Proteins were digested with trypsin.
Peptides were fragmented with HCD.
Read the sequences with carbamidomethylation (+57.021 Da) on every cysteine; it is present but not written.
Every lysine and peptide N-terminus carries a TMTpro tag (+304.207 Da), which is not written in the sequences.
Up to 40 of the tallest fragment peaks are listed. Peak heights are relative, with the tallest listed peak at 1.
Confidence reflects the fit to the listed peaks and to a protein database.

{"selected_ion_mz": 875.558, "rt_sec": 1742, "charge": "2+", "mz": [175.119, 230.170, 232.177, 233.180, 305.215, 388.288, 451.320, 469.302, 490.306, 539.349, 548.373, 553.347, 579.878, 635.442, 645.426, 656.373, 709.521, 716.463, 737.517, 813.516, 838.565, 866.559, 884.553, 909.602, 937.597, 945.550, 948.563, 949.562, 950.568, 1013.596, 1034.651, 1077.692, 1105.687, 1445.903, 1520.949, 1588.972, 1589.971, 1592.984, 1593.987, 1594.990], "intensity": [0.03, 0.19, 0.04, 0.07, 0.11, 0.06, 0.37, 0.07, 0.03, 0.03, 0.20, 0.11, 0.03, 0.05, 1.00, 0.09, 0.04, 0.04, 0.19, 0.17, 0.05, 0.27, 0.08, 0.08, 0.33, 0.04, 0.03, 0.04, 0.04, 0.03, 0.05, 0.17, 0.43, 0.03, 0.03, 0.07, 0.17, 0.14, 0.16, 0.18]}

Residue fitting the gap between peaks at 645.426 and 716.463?
The interval measures 71.037 and matches alanine (A), residue mass 71.037.

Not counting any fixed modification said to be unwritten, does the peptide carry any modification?
No, none to report.

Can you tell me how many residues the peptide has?
8 residues in total.

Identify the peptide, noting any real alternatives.
KEAPAPPK
Confidence: 99%

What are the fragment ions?
645.426  y_3
1105.687  b_5
451.320  y_1
937.597  b_3
866.559  b_2
548.373  y_2
737.517  b_1
1077.692  a_5
813.516  y_5
553.347  b_5(2+)
305.215  intact tag
909.602  a_3
884.553  y_6
838.565  a_2
1034.651  b_4
716.463  y_4
709.521  a_1
1013.596  y_7

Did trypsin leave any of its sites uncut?
The sequence shows 1: after K1.